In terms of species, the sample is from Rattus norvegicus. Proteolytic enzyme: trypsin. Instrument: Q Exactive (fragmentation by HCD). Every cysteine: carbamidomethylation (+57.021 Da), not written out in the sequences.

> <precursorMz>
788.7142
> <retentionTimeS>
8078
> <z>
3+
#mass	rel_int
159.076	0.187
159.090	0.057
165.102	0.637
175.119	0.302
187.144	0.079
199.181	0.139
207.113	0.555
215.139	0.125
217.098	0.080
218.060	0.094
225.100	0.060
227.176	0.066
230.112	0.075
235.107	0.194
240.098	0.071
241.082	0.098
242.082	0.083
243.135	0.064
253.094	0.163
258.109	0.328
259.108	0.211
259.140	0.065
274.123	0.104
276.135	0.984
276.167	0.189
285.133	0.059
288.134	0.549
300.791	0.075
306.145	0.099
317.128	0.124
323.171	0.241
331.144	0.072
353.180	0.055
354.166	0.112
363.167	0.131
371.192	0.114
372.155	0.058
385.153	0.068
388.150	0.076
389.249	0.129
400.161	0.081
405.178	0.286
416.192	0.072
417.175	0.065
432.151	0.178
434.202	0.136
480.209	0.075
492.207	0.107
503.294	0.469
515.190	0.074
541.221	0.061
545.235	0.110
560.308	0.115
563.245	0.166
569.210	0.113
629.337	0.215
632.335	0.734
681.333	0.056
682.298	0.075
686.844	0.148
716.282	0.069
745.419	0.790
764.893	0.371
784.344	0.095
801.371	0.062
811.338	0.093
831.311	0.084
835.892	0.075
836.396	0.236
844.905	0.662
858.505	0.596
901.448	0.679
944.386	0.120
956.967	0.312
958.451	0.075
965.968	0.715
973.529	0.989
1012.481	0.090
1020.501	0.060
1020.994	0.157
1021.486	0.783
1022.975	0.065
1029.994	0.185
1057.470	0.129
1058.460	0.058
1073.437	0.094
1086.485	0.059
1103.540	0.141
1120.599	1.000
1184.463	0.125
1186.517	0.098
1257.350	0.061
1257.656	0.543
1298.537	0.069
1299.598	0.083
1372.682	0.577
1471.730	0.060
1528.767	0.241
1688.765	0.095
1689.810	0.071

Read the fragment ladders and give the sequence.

Precursor (3+) at m/z 788.7142: neutral mass 2363.121 Da.

For the y series, read from the C-terminus and start from water plus a proton (19.018):
y1 175.119: +156.101 = R
y2 276.167: +101.048 = T
y3 389.249: +113.082 = L/I
y4 503.294: +114.045 = N
y5 632.335: +129.041 = E
y6 745.419: +113.084 = L/I
y7 858.505: +113.086 = L/I
y8 973.529: +115.024 = D
y9 1120.599: +147.070 = F
y10 1257.656: +137.057 = H
y11 1372.682: +115.026 = D
y(n) 1528.767: +156.085 = tentatively R, or G + V, order unknown
From: last y ion; to: whole peptide (MH+); difference: 835.36 = an unresolved gap

b series, read from the N-terminus, starting from a proton (1.007):
b2 159.076: +158.069 = tentatively A + S, or G + T, order unknown
b3 306.145: +147.069 = F
b4 434.202: +128.057 = Q
b5 563.245: +129.043 = E

b 563.245 plus y 1528.767 differs from the neutral mass plus two protons by 273.12 = tentatively C(+57.02) + L/I, or S + W, order unknown

The steps fix [gap 158.069]FQE[gap 273.12][gap 156.085]DHFDLLENLTR, where a mass stands for residues that they leave open. I and L are not distinguished.

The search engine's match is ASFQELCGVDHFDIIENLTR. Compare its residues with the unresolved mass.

AS accounts for the 158.069 gap (calc. 158.069).
LC[Carbamidomethyl] accounts for the 273.12 gap (calc. 273.115).
GV accounts for the 156.085 gap (calc. 156.090).
Calculated mass 2363.122 Da; observed 2363.121 Da.

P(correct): 99%
Peak identities: b2 at 159.076, y1 at 175.119, internal LT-CO at 187.144, internal II-CO at 199.181, internal SF-CO at 207.113, internal LT at 215.139, internal SF-H2O at 217.098, internal CG at 218.060, internal DH-CO at 225.100, internal II at 227.176, internal QE-CO at 230.112, internal SF at 235.107, internal QE-H2O at 240.098, internal EL at 243.135, internal DH at 253.094, internal QE at 258.109, y2-NH3 at 259.140, internal LC at 274.123, internal FQ at 276.135, y2 at 276.167, internal HF at 285.133, b3-H2O at 288.134, b3 at 306.145, internal CGV at 317.128, internal LCG at 331.144, internal QEL-H2O at 353.180, internal SFQ at 363.167, internal QEL at 371.192, y3 at 389.249, internal DHF at 400.161, internal FQE at 405.178, b4-H2O at 416.192, b4-NH3 at 417.175, internal CGVD at 432.151, b4 at 434.202, internal SFQE at 492.207, y4 at 503.294, internal DHFD at 515.190, b5-H2O at 545.235, b5 at 563.245, y10²⁺ at 629.337, y5 at 632.335, y11²⁺ at 686.844, y6 at 745.419, y13²⁺ at 764.893, y14-H2O²⁺ at 835.892, y14-NH3²⁺ at 836.396, y14²⁺ at 844.905, y7 at 858.505, y15²⁺ at 901.448, y16-H2O²⁺ at 956.967, y16²⁺ at 965.968, y8 at 973.529, y17-H2O²⁺ at 1020.994, y17-NH3²⁺ at 1021.486, y17²⁺ at 1029.994, y18²⁺ at 1103.540, y9 at 1120.599, y10 at 1257.656, y11 at 1372.682, y13 at 1528.767